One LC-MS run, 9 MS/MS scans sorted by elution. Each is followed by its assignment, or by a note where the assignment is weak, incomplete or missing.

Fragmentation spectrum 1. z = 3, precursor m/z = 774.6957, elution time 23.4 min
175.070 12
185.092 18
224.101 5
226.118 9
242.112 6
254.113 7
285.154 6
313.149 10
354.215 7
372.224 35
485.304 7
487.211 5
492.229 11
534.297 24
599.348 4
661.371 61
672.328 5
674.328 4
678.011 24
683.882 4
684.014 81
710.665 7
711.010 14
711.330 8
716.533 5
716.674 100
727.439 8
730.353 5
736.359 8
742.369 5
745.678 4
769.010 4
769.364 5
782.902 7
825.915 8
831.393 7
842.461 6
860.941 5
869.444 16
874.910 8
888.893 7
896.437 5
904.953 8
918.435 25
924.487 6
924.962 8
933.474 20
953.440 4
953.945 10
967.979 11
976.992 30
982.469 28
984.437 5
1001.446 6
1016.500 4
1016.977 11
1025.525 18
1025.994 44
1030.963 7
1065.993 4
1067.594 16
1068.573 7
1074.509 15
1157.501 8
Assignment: SSPSGASSPRSSS[+79.9663]PQDKNLPQK 55%; alternatively SSPSGASSPRS[+79.9663]SSPQDKNLPQK 20%; alternatively SSPSGASSPRSS[+79.9663]SPQDKNLPQK 10%; alternatively SSPSGASS[+79.9663]PRSSSPQDKNLPQK 5%
Organism: Mus musculus
Measured neutral mass: 2321.065 Da
Fragment matches under the best match: 175.070 = b2, 185.092 = int. SP, 224.101 = int. PSG-H2O, 226.118 = int. PQ, 242.112 = int. PSG, 254.113 = b3-H2O, 313.149 = int. PSGA, 354.215 = y3-H2O, 372.224 = y3, 485.304 = y4, 487.211 = b6, 492.229 = b11-H2O^2+, 534.297 = y9^2+, 599.348 = y5, 716.674 = y20^3+, 727.439 = y6, 745.678 = y21^3+, 769.010 = precursor-NH3^3+, 825.915 = y15-H3PO4^2+, 831.393 = y14^2+, 842.461 = y7, 869.444 = y16-H3PO4^2+, 874.910 = y15^2+, 896.437 = b10-H2O, 904.953 = y17-H3PO4^2+, 918.435 = y16^2+, 933.474 = y18-H3PO4^2+, 953.945 = y17^2+, 976.992 = y19-H3PO4^2+, 982.469 = y18^2+, 984.437 = b11-NH3, 1001.446 = b11, 1016.977 = y19-H2O^2+, 1025.525 = y20-H3PO4^2+, 1025.994 = y19^2+, 1065.993 = y20-NH3^2+, 1067.594 = y9, 1074.509 = y20^2+, 1157.501 = b13-H3PO4

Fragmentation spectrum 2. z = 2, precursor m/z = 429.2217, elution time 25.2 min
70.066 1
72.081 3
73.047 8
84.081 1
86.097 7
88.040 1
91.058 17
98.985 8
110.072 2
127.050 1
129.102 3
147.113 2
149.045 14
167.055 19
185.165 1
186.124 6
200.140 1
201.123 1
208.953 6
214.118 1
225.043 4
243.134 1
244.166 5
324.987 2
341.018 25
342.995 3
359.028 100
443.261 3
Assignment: GDLEAGAPK 70%
Measured neutral mass: 856.429 Da
Fragment matches: 70.066 = imm. P, 84.081 = imm. K-NH3, 86.097 = imm. L/I, 88.040 = imm. D, 129.102 = y1-H2O, 147.113 = y1, 244.166 = y2, 443.261 = y5

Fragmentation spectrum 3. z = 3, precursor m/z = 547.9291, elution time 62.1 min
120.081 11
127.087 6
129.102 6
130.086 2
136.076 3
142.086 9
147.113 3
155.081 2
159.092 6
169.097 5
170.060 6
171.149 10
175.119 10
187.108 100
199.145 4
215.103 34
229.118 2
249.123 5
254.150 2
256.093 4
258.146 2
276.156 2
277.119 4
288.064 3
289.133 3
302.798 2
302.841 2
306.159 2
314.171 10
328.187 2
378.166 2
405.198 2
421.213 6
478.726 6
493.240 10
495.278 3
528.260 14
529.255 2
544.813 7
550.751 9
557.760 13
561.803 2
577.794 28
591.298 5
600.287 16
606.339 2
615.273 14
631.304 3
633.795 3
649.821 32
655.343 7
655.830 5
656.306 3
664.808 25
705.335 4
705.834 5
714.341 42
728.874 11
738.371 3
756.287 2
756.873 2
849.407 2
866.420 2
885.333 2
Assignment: DVVVDLVC[+305.0682]YRR 85%
Chemical formula: C68H112N20O23S2
Cleavages seen: 5 of 10
Measured neutral mass: 1640.765 Da
Fragment matches: 136.076 = imm. Y, 171.149 = int. VV-CO, 175.119 = y1, 187.108 = a2, 199.145 = int. VV, 215.103 = b2, 229.118 = int. DL, 314.171 = b3, 328.187 = int. VDL, 557.760 = y6^2+, 615.273 = y7^2+, 664.808 = y8^2+, 705.335 = y9-H2O^2+, 705.834 = y9-NH3^2+, 714.341 = y9^2+, 885.333 = y4-NH3

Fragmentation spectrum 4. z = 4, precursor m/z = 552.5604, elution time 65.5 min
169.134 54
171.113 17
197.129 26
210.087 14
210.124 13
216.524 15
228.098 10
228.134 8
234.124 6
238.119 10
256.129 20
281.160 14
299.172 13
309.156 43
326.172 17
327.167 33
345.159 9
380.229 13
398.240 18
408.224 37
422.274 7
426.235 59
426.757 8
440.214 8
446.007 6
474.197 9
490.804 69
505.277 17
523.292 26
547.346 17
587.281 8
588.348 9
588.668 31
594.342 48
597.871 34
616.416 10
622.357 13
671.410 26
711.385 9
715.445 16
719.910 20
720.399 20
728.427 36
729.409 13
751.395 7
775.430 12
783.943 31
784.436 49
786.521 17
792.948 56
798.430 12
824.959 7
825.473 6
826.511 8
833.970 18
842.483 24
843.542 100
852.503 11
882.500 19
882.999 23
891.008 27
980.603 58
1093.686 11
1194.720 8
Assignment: unassigned
Measured neutral mass: 2206.212 Da

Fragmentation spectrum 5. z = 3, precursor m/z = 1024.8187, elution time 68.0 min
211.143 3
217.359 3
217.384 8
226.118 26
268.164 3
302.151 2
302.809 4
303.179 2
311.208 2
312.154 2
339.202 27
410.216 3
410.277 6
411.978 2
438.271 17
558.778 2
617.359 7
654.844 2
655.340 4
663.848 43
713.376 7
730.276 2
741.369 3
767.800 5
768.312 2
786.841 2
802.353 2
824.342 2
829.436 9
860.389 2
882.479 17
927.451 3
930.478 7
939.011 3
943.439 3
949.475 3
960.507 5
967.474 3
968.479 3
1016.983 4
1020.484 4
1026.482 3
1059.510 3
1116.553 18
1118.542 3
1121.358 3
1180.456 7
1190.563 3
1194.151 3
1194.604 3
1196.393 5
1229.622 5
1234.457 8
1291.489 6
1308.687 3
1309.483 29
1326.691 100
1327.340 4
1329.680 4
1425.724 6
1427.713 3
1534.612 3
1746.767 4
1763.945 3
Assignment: VTEEC[+305.0682]EEAIPQLVPIGETPDKENVK 35%
Measured neutral mass: 3071.434 Da
Fragment matches: 211.143 = int. IP, 226.118 = int. PQ, 268.164 = int. PIG, 312.154 = b3-H2O, 339.202 = int. IPQ, 438.271 = int. PQLV, 558.778 = y10^2+, 617.359 = y5, 654.844 = y12-H2O^2+, 655.340 = y12-NH3^2+, 663.848 = y12^2+, 713.376 = y13^2+, 829.436 = y7, 882.479 = y16^2+, 930.478 = y8, 939.011 = y17^2+, 1059.510 = y9, 1116.553 = y10, 1196.393 = b8, 1229.622 = y11, 1291.489 = b9-H2O, 1308.687 = y12-H2O, 1309.483 = b9, 1326.691 = y12, 1425.724 = y13, 1534.612 = b11, 1746.767 = b13, 1763.945 = y16

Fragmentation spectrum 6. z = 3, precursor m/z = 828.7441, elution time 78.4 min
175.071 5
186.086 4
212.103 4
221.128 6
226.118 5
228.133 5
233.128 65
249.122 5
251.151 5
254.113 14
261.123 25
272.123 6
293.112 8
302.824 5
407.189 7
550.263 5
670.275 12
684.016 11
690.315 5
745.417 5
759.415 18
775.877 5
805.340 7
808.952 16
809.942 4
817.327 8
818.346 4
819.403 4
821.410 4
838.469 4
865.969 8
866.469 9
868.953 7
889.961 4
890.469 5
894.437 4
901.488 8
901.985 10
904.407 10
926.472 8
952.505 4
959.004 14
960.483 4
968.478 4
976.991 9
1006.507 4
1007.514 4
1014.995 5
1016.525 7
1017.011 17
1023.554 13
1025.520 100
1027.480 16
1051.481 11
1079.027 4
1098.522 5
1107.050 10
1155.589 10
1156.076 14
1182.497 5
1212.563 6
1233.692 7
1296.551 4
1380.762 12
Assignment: SSPYPTDVARVVNAPIFHVNADD 90%
Chemical formula: C110H166N30O36
Cleavages seen: 10 of 22
Organism: Mus musculus
Measured neutral mass: 2483.210 Da
Cleavage: one end was not made by the enzyme
Fragment matches: 175.071 = b2, 254.113 = b3-H2O, 272.123 = b3, 670.275 = y6, 868.953 = y16^2+, 926.472 = y17^2+, 968.478 = y18-NH3^2+, 976.991 = y18^2+, 1016.525 = y19-H2O^2+, 1017.011 = y19-NH3^2+, 1025.520 = y19^2+, 1027.480 = y9, 1098.522 = y10, 1107.050 = y20^2+, 1155.589 = y21^2+, 1212.563 = y11

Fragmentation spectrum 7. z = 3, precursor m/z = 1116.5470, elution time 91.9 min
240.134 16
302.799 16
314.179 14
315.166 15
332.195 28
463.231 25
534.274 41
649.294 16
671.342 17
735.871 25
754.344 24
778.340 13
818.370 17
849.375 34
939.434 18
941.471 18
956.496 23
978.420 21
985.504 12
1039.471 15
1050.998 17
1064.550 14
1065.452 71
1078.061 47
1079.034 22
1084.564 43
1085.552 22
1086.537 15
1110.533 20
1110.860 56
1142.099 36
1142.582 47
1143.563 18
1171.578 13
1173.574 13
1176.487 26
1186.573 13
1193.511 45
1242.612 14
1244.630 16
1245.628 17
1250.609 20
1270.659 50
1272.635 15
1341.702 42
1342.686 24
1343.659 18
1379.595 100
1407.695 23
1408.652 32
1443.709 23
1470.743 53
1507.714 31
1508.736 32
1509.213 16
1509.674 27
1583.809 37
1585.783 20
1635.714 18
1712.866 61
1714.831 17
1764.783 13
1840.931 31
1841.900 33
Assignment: LNAMERQLQSVAELEQKWQSEAEDAMQGK 90%
Chemical formula: C140H227N41O50S2
Cleavages seen: 19 of 28
Measured neutral mass: 3346.619 Da
Fragment matches: 315.166 = y3-NH3, 332.195 = y3, 463.231 = y4, 534.274 = y5, 649.294 = y6, 671.342 = b12^2+, 735.871 = b13^2+, 754.344 = y13^2+, 778.340 = y7, 818.370 = y14^2+, 849.375 = y8, 939.434 = y16^2+, 956.496 = b8, 978.420 = y9, 1039.471 = y18^2+, 1065.452 = y10, 1078.061 = b18^2+, 1084.564 = b9, 1110.533 = precursor-H2O^3+, 1110.860 = precursor-NH3^3+, 1142.099 = b19^2+, 1171.578 = b10, 1176.487 = y11-NH3, 1193.511 = y11, 1270.659 = b11, 1341.702 = b12, 1379.595 = y12, 1407.695 = b24^2+, 1470.743 = b13, 1507.714 = y13, 1508.736 = b26^2+, 1583.809 = b14, 1635.714 = y14, 1712.866 = b15, 1764.783 = y15, 1840.931 = b16

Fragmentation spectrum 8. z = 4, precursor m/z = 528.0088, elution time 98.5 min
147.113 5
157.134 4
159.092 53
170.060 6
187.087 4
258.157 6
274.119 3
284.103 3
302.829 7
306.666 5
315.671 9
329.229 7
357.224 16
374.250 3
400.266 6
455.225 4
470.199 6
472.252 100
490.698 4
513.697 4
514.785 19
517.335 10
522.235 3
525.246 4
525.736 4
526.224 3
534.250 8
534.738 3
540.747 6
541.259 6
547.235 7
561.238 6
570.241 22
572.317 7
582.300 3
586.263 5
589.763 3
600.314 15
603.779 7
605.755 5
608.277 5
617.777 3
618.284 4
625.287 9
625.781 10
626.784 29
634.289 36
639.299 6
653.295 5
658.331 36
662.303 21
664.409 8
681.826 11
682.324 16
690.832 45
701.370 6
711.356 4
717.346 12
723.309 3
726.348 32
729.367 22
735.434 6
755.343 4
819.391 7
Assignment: RTVDWALAEYMAFGSLLK and a calcium ion in place of two protons (+37.947 Da), position not fixed by the fragments 90%
Measured neutral mass: 2108.006 Da
Fragment matches: 147.113 = y1, 159.092 = imm. W, 258.157 = b2, 329.229 = a3, 357.224 = b3, 455.225 = b4-NH3, 472.252 = b4, 517.335 = y5, 540.747 = b9^2+, 589.763 = y10-H2O^2+, 625.287 = y11-H2O^2+, 625.781 = y11-NH3^2+, 634.289 = y11^2+, 658.331 = b5, 664.409 = y6, 681.826 = y12-H2O^2+, 682.324 = y12-NH3^2+, 690.832 = y12^2+, 701.370 = a6, 711.356 = b6-H2O, 717.346 = y13-H2O^2+, 723.309 = b12^2+, 726.348 = y13^2+, 729.367 = b6, 735.434 = y7, 819.391 = y14^2+

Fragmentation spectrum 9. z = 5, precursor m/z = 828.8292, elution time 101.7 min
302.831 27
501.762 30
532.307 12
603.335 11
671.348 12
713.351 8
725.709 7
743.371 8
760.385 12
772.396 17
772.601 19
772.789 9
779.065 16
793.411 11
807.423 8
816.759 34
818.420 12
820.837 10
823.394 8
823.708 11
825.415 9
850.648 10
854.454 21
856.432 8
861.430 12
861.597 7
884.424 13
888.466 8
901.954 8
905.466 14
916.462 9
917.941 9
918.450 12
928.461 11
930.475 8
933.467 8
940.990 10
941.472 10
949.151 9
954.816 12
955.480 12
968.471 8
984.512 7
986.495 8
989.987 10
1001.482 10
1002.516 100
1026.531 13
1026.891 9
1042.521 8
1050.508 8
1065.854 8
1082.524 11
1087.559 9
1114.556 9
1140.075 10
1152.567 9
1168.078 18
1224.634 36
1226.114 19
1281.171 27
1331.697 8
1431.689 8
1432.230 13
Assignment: FDHLEEHLEKFVENIRQLGIIVSDFQPSSQAGLSQK as its M+1 isotope 85%
Chemical formula: C185H288N50O58
Cleavages seen: 9 of 35
Organism: Mus musculus
Measured neutral mass: 4139.110 Da (M+1 peak)
Fragment matches: 501.762 = y10^2+, 532.307 = y5, 713.351 = b11^2+, 779.065 = b19^3+, 816.759 = b20^3+, 854.454 = b21^3+, 884.424 = b14^2+, 905.466 = y9, 954.816 = b24^3+, 984.512 = y10-H2O, 1002.516 = y10, 1168.078 = b19^2+, 1224.634 = b20^2+, 1281.171 = b21^2+

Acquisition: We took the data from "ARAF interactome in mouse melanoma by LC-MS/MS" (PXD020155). The origin of the sample is Mus musculus. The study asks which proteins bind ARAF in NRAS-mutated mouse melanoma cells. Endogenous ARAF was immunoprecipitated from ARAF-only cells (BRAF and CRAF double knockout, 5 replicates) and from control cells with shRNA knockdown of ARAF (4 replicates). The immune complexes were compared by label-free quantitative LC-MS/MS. Cleavage enzyme: trypsin. For these measurements the instrument was Q Exactive HF-X and fragmentation was done by HCD.